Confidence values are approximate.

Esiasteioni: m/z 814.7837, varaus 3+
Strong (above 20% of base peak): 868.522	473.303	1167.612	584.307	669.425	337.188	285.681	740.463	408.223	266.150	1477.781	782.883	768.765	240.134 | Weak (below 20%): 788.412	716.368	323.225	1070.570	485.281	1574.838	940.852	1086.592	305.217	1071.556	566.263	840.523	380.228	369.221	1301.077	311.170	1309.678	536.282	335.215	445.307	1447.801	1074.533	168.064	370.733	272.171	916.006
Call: [TMTpro]-PAPVAQPPAAAPPSAVGSSAAAPR
Match probability: 0.99
Lower-ranked matches: none
PTMs: a TMTpro tag on the N-terminus | Chemical formula: C102[13C]7H177N29[15N]2O32 | Calculated mass: 2441.3351 Da | Intensity explained: 72% | Cleavages seen: 12 of 23 | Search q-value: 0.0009 | Neutral mass: 2441.329 Da | Order not shown by the fragments: P1-A2, P3-V4, P8-A9, P13-A15, G17-S19, P23-R24
Annotated peaks: 240.13 int PAA; 266.15 int PPA; 272.17 y2; 305.22 whole tag; 311.17 int PAAA; 337.19 int PPAA; 408.22 y9 2+; 445.31 a2; 473.30 b2; 485.28 y5; 584.31 y13 2+; 669.43 b4; 716.37 y8; 740.46 b5; 840.52 a6; 868.52 b6; 1070.57 y12; 1167.61 y13; 1309.68 y15; 1477.78 y17; 1574.84 y18

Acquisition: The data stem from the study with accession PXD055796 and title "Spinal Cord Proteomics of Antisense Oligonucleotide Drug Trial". Species of origin: Homo sapiens. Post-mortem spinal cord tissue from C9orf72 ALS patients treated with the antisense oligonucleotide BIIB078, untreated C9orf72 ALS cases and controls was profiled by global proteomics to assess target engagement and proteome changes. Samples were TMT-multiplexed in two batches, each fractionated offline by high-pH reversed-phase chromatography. The sample: run type: fraction series; material: spinal cord tissue; extract: high-pH reversed-phase peptide fraction; fraction: 86. Protein cleavage by trypsin. Instrument = Orbitrap Astral; fragmentation = HCD.